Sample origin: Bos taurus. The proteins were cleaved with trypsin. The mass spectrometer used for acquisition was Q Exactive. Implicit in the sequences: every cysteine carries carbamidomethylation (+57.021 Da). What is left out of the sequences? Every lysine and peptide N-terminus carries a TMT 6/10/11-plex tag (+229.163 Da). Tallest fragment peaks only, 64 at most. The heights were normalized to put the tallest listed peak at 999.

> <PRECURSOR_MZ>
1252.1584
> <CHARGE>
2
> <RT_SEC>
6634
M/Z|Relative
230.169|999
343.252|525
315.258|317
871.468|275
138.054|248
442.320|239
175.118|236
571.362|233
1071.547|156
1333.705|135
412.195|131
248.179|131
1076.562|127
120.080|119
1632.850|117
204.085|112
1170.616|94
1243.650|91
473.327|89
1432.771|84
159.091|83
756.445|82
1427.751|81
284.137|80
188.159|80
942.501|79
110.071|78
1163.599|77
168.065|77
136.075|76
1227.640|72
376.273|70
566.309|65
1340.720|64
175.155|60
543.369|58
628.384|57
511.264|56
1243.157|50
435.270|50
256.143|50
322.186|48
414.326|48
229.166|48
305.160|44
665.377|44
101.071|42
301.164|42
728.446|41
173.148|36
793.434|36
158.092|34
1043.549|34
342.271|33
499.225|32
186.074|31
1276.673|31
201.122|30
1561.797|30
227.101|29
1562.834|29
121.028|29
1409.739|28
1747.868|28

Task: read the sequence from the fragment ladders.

The precursor at m/z 1252.1584 with charge 2+ has a neutral mass of 2502.302 Da.

From a start of water plus a proton (19.018), the y ions read from the C-terminal end:
y1 175.118: +156.100 = R
y2 322.186: +147.068 = F
y3 435.270: +113.084 = L/I
y4 566.309: +131.039 = M
y5 665.377: +99.068 = V
y6 793.434: +128.057 = Q
y8 1076.562: +283.128 = a gap (could be P + W, in either order)
y9 1163.599: +87.037 = S
y10 1276.673: +113.074 = L/I
y11 1333.705: +57.032 = G
y12 1432.771: +99.066 = V
y14 1632.850: +200.079 = a gap (could be A + E, in either order)
y15 1747.868: +115.018 = D
From the end of the y ladder to the whole peptide (MH+): 755.44 = unidentified residues

Reading from the N-terminal end, the b series starts at a proton (1.007):
b1 343.252: +342.245 = L/I with the terminal +229.16
b2 442.320: +99.068 = V
b3 571.362: +129.042 = E
b4 628.384: +57.022 = G
b5 756.445: +128.061 = Q
b6 871.468: +115.023 = D
b7 942.501: +71.033 = A
b8 1071.547: +129.046 = E
b9 1170.616: +99.069 = V
b10 1227.640: +57.024 = G
b11 1340.720: +113.080 = L/I
b12 1427.751: +87.031 = S

These singly charged ions give only part of the sequence: LVEGQDAEVGLS<283.128>QVMLFR. L = Leu or Ile.

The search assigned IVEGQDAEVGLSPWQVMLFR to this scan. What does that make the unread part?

The gap of 283.128 is PW, calculated 283.132.
Peptide mass: 2502.314 Da (calculated).

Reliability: confident, 99%
What each peak is: tag ion (230.169); b1 (343.252); a1 (315.258); b6 (871.468); b2 (442.320); y1 (175.118); b3 (571.362); b8 (1071.547); y11 (1333.705); int(PWQ) (412.195); y8 (1076.562); immonium F (120.080); y14 (1632.850); b9 (1170.616); precursor-NH3++ (1243.650); y12 (1432.771); immonium W (159.091); b5 (756.445); b12 (1427.751); int(PW) (284.137); b7 (942.501); y9 (1163.599); b10 (1227.640); y4 (566.309); b11 (1340.720); a3 (543.369); b4 (628.384); int(PWQV) (511.264); precursor-H2O++ (1243.157); y3 (435.270); int(PW-CO) (256.143); y2 (322.186); a2 (414.326); y2-NH3 (305.160); y5 (665.377); immonium Q (101.071); a5 (728.446); y6 (793.434); y1-NH3 (158.092); a8 (1043.549); int(SPWQ) (499.225); y10 (1276.673); int(LS) (201.122); b12-H2O (1409.739); y15 (1747.868)